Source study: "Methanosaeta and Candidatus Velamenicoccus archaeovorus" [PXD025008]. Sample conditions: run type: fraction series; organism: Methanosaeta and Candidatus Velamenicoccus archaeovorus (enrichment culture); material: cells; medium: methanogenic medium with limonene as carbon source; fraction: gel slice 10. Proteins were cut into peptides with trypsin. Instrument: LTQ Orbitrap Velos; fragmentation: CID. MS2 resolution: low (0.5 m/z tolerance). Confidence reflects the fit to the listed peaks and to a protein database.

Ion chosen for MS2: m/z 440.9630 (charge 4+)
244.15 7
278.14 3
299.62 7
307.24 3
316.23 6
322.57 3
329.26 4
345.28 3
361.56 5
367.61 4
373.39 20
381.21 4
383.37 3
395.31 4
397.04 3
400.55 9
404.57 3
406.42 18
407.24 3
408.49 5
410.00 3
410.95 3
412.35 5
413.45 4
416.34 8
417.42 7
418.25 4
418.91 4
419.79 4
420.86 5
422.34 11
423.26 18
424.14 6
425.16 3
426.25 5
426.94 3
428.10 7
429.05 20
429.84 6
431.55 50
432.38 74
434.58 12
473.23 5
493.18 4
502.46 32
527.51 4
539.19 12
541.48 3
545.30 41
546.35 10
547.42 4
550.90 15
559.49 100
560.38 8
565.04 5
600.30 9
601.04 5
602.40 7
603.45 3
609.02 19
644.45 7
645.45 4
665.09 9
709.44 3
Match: KSEAEVNEQDYHRR
Confidence: 98%
Formula: C72H113N25O27 | Calculated mass: 1759.8238 Da | Precursor mass error: -0.5 ppm | Explained intensity: 37% | Observed mass: 1759.823 Da | Residues whose order the peaks leave open: K1-E3, E8-R14
Labelled peaks: b3+ (345.28), y8+++ (373.39), y9+++ (406.42), b4+ (416.34), y7++ (502.46), b5+ (545.30), b5+ iso1 (546.35), y8++ (559.49), y9++ (609.02), b6+ (644.45)